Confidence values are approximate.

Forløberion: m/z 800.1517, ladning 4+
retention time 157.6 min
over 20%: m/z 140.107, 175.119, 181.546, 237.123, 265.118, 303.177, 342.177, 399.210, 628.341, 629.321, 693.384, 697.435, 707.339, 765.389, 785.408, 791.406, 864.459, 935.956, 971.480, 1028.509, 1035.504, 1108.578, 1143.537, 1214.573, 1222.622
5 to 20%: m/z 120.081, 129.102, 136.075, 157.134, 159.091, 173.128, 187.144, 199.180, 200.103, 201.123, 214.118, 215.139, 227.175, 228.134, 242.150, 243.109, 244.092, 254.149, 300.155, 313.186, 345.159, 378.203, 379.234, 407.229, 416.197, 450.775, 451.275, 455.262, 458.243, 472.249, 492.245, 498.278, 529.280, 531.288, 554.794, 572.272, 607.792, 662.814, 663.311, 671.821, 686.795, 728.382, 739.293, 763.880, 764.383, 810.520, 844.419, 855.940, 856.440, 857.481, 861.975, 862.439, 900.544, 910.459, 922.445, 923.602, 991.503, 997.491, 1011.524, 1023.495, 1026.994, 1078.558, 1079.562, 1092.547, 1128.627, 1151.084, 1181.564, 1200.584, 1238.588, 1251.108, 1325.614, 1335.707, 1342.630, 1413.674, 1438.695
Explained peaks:
159.091	immonium W
175.119	y1
214.118	b2
243.109	int ANG
313.186	int LQA
342.177	b3
399.210	y3
455.262	b4
498.278	y4
629.321	y5
662.814	y12-NH3(2+)
663.311	y12-NH3(2+)+i
728.382	y6
785.408	y7
855.940	y15(2+)
856.440	y15(2+)+i
910.459	b9-H2O
935.956	y16(2+)
971.480	y8
997.491	b10-H2O
1026.994	y18-NH3(2+)
1028.509	y9
1035.504	y18(2+)
Sequences that fit:
* VNQIGSVTESLQAC(cam)K(cam)LAQANGWGVMVSHR (0.60)
* other (0.40)

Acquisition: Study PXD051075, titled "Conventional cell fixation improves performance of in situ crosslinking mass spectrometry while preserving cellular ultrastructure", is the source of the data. The study's record names Escherichia coli and Homo sapiens. Experimental condition: strain: A549; material: cells; treatment: no fixation; dose: 1 mM labeling reagent; time: 30 min labeling; medium: Ham's F-12K with 10% FBS. The proteins were cleaved with trypsin. Fragmentation by HCD; spectra measured on Orbitrap Eclipse.